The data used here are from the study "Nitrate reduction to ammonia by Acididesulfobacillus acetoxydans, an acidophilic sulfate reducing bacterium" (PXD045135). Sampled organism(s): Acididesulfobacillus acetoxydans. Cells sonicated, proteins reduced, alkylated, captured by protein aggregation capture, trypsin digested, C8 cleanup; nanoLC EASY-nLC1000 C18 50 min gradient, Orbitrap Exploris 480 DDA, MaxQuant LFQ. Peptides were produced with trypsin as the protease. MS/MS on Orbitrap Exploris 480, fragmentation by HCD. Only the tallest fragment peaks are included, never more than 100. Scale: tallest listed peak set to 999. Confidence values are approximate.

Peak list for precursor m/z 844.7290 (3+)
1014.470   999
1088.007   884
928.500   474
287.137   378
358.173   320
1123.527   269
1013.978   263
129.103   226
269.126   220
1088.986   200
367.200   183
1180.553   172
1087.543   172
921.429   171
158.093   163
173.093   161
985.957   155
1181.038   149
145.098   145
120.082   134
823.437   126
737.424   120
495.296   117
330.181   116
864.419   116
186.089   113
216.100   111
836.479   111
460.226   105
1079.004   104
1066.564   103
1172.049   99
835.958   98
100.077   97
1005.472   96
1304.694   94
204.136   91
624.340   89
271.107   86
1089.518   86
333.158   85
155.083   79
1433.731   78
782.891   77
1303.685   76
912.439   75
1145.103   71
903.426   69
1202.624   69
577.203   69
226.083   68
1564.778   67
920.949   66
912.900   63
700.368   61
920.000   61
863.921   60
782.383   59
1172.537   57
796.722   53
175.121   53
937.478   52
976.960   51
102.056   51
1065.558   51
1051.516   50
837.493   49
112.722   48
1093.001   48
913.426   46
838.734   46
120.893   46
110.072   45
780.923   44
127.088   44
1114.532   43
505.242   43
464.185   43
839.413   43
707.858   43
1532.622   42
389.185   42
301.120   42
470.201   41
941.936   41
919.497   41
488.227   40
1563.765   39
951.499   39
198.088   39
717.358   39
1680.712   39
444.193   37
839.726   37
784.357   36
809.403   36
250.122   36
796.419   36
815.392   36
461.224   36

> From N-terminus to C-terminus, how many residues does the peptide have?
Number of residues: 22.

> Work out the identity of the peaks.
102.056 E immonium, 110.072 H immonium, 120.082 F immonium, 129.103 y1-H2O, 145.098 a2, 155.083 b2-H2O, 158.093 internal-NA-CO, 173.093 b2, 186.089 internal-NA, 198.088 internal-TN-H2O, 204.136 y2, 216.100 internal-TN, 269.126 b3-H2O, 287.137 b3, 330.181 a4, 333.158 internal-NAF, 358.173 b4, 367.200 y3, 488.227 b5-NH3, 495.296 y4, 505.242 b5, 624.340 y5, 707.858 y12-H2O^2, 737.424 y6, 782.383 y13^2, 782.891 y13^2 13C, 836.479 y7, 838.734 precursor-H2O^3, 863.921 y14^2, 864.419 y14^2 13C, 912.439 y15-H2O^2, 912.900 y15-NH3^2, 921.429 y15^2, 951.499 y8, 976.960 y16-H2O^2, 985.957 y16^2, 1005.472 y17-H2O^2, 1014.470 y17^2, 1065.558 y9, 1079.004 y18-H2O^2, 1088.007 y18^2, 1123.527 y19^2, 1180.553 y20^2, 1202.624 y10, 1303.685 y11, 1304.694 y11 13C, 1563.765 y13, 1564.778 y13 13C

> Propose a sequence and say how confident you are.
ATNAFGEN(+0.98)YMETHNDVLEKYGK (probable)

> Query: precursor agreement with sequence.
Calculated m/z: 844.7164; error: +14.9 ppm.

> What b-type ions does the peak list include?
b2, b3, b4 and b5.

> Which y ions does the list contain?
y2, y3, y4, y5, y6, y7, y8, y9, y10, y11, y13, y14, y15, y16, y17, y18, y19 and y20.